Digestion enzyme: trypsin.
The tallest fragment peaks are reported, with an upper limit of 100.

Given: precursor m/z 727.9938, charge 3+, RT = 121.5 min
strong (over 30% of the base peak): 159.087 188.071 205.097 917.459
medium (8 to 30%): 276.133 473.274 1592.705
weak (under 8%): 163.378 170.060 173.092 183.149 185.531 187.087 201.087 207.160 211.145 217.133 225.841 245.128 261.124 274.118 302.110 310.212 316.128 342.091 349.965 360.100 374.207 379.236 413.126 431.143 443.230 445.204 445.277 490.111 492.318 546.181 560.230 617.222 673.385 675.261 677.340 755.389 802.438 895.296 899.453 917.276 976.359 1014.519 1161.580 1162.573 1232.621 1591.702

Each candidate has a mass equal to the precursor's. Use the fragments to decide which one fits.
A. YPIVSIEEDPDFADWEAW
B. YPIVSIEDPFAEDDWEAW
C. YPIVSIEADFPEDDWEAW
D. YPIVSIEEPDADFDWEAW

B
Matched b and y ions by option: 8 for A, 12 for B, 9 for C and 8 for D.

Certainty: 99%
Peaks accounted for: 187.087 (y1-H2O), 205.097 (y1), 261.124 (b2), 276.133 (y2), 310.212 (int. PIV), 342.091 (int. EDD-H2O), 360.100 (int. EDD), 374.207 (b3), 431.143 (int. AEDD), 445.204 (int. PFAE), 445.277 (a4), 473.274 (b4), 546.181 (int. EDDW), 560.230 (int. PFAED), 673.385 (b6), 675.261 (int. PFAEDD), 802.438 (b7), 899.453 (b8-H2O), 917.459 (b8), 1014.519 (b9), 1161.580 (b10), 1232.621 (b11), 1591.702 (b14), 1592.705 (b14 isotope)